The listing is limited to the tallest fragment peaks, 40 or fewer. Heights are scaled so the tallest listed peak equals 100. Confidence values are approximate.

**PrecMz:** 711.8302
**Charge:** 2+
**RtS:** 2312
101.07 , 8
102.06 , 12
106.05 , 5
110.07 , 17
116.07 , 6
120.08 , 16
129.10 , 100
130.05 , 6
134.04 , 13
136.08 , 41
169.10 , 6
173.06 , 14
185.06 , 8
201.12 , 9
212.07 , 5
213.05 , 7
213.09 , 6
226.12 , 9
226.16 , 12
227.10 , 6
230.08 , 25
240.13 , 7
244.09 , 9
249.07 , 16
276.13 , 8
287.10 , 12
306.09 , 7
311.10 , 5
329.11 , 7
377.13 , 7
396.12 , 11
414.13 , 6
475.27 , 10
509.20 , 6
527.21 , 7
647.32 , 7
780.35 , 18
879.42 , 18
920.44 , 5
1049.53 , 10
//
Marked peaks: 134.04 (y1), 249.07 (y2), 306.09 (y3), 377.13 (y4), 780.35 (y8), 879.42 (y9), 1049.53 (y11), 230.08 (b2), 287.10 (b3), 212.07 (b2-H2O), 213.05 (b2-NH3), 414.13 (b5-NH3), 527.21 (b6-NH3), 244.09 (internal-AGD), 276.13 (internal-AGF), 120.08 (immonium F)
Assignment: DNGSGLVKAGFAGDD, 0.99
PTMs: none | Theoretical neutral mass: 1421.6423 Da | Precursor mass error: +2.5 ppm | Explained intensity: 36% | Bonds covered: 9 of 14 | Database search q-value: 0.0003 | From protein: Skeletal muscle alpha-actin (Q6TKP3) | Neutral mass: 1421.646 Da | Order not shown by the fragments: D1-N2, G5-L6, K8-F11

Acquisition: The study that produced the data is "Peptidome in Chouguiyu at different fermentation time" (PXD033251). Sample origin: Siniperca chuatsi. Conditions of this sample: material: fermented fish (Chouguiyu); treatment: spontaneous fermentation; time: 8 days fermentation; extract: peptide extract (0.01 M HCl, ethanol deproteinised). Proteolytic digestion was not part of the sample preparation. These are HCD spectra acquired on Q Exactive HF.